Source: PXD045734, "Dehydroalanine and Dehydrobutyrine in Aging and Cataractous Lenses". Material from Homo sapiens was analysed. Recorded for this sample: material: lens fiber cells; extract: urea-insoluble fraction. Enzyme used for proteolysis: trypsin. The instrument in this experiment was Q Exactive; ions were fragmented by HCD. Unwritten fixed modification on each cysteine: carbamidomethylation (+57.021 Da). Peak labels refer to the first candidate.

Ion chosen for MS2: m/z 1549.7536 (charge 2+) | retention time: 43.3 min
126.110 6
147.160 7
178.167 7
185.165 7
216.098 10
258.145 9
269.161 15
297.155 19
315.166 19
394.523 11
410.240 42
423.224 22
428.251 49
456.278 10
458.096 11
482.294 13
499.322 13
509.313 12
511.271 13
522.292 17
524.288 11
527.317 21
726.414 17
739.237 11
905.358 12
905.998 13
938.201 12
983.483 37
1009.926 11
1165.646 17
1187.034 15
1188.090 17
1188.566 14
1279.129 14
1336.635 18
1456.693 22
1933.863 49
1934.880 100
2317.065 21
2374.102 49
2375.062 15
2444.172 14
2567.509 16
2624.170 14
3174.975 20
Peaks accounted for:
423.224  y(3) +FEK
522.292  y(4) +V
983.483  y(8)
1456.693  y(12)
1933.863  y(16)
1187.034  y(20)²⁺
216.098  b(3) +AGS
315.166  b(4) +V
428.251  b(5) +L
527.317  b(6) +V
726.414  b(8) +QA
1165.646  b(12)
258.145  y(2)-H2O
297.155  b(4)-H2O
410.240  b(5)-H2O
509.313  b(6)-H2O
499.322  a(6)
1934.880  y(16) M+1
Best match: AGSVLVQAGPWVGYEQANCKGEQFVFEK (prob. 0.90)
Monoisotopic mass: 3097.4968 Da
Precursor mass error: -1.3 ppm
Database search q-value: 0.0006
Precursor neutral mass: 3097.493 Da
Order taken from the database: A1-S3, Q7-A8, G9-V12, G13-Q16, A17-K20, G21-F24, F26-K28